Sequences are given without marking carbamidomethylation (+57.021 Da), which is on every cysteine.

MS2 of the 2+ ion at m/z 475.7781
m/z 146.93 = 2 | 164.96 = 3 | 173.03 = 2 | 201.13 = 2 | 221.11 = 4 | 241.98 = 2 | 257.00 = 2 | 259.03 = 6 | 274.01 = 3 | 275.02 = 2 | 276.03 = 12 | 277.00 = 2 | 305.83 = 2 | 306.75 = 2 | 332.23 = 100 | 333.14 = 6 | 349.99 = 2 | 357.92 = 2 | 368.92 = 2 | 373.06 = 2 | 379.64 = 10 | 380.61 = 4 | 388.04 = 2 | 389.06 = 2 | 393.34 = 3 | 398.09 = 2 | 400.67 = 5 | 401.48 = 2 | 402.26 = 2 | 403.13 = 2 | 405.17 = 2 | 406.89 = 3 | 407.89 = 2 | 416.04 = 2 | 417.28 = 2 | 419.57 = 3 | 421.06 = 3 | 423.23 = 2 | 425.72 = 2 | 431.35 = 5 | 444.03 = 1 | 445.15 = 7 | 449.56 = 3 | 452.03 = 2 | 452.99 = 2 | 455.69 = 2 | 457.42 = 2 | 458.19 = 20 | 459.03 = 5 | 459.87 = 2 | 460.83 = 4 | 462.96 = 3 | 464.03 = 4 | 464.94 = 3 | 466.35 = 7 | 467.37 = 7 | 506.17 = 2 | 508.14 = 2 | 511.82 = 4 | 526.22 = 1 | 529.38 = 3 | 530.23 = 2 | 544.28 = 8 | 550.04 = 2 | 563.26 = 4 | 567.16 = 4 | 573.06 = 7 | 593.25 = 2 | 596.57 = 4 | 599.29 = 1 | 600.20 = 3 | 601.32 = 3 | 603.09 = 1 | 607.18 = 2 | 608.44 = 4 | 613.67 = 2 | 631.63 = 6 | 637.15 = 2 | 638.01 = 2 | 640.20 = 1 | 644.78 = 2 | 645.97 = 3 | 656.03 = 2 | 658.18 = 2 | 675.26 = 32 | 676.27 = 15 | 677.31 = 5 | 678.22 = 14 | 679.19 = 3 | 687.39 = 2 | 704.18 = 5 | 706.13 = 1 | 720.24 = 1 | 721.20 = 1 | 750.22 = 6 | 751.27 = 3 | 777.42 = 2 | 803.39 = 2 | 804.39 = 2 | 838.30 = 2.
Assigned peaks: 259.03 -> b2-NH3, 276.03 -> b2, 389.06 -> b3-H2O, 445.15 -> y4, 506.17 -> b4, 544.28 -> y5, 563.26 -> b5, 675.26 -> y6, 676.27 -> b6, 677.31 -> b6 13C, 804.39 -> b7
Candidate peptides:
1. FQMVGLKK, probability 99%
Chemical formula: C44H75N11O10S | Monoisotopic mass: 949.5419 Da | Error: -0.3 ppm | Share of listed intensity explained: 20% | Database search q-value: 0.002 | Measured neutral mass: 949.542 Da | Order not shown by the fragments: F1-Q2

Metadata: The digestion used trypsin. Fragment ions were generated by CID. Expect fragment mass errors of up to 0.5 m/z.